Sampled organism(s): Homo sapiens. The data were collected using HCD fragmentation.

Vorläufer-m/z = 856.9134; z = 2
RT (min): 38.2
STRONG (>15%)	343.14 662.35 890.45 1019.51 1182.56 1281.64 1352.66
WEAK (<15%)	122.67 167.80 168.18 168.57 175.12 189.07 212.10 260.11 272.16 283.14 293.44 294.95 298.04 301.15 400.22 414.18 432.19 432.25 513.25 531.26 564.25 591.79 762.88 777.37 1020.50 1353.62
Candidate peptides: {"MGATAVYELDTEKER": "99%"}
Mods: none
Molecular formula: C72H117N19O27S
Precursor mass error: +2.1 ppm
Backbone bonds with an ion: 11 of 14
Assignments: 175.12 [y1] | 189.07 [b2] | 260.11 [b3] | 272.16 [TAV internal] | 301.15 [GATA internal] | 343.14 [b4-H2O] | 414.18 [b5-H2O] | 432.19 [b5] | 432.25 [y3] | 513.25 [b6-H2O] | 531.26 [b6] | 591.79 [y9^2] | 662.35 [y5] | 762.88 [y13^2] | 777.37 [y6] | 890.45 [y7] | 1019.51 [y8] | 1182.56 [y9] | 1281.64 [y10] | 1352.66 [y11]